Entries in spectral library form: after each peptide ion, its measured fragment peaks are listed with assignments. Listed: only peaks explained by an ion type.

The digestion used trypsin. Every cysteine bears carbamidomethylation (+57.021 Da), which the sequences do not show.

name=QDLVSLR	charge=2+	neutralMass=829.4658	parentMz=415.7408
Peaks
175.12 56 y1;
226.08 76 b2-H2O;
271.17 19 y2-NH3;
339.17 13 b3-H2O;
358.20 32 y3-NH3;
375.23 100 y3;
406.73 16 precursor-H2O++;
456.30 11 y4-H2O;
587.39 38 y5;
684.39 8 y6-H2O;
702.42 21 y6
Confidence: high, 90%